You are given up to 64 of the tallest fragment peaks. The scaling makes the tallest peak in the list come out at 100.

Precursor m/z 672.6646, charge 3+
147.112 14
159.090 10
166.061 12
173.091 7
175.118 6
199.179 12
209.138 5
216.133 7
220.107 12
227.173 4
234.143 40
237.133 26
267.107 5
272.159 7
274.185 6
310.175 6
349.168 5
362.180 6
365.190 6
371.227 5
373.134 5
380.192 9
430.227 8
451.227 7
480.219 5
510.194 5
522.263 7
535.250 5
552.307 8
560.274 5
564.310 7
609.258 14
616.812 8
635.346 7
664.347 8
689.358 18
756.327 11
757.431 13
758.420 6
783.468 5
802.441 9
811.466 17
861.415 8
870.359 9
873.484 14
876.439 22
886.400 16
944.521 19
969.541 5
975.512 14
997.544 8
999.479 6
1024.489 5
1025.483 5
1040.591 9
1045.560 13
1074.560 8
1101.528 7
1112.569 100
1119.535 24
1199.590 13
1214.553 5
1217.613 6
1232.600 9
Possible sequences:
- VHQDEFNTTAALHELYK - very high
Mods: none
Formula: C90H134N24O29
Calculated monoisotopic mass: 2014.9749 Da
Source protein: PLXNA (MEDL_1020, A0A8S3PQ76)
Protein's organism: Mytilus edulis
Measured neutral mass: 2014.972 Da
Residues the ladder does not order: V1-H2, E14-L15
Peak identities:
147.112,y1
209.138,a2
237.133,b2
310.175,y2
362.180,LHE-H2O internal
365.190,b3
373.134,QDE internal
380.192,LHE internal
451.227,ALHE internal
480.219,b4
510.194,HQDE internal
552.307,y4
609.258,b5
689.358,y5
756.327,b6
802.441,y6
870.359,b7
873.484,y7
944.521,y8
1045.560,y9
1214.553,b11
Looks chimeric with: LLGLREEWDSK [z=2] - b2 227.173, y2 234.143, y3 349.168, y4 535.250, b7 811.466, b8 997.544, b9 1112.569, y9 1119.535

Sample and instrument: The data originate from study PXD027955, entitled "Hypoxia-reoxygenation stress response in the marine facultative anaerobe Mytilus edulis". Sample from Mytilus edulis. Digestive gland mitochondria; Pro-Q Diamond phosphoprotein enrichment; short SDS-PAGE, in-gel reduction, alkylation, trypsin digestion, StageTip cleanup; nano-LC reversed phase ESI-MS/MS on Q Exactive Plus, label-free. Sample details: material: digestive gland mitochondria; extract: phosphoprotein enrichment; treatment: normoxic control. The sample was digested using trypsin.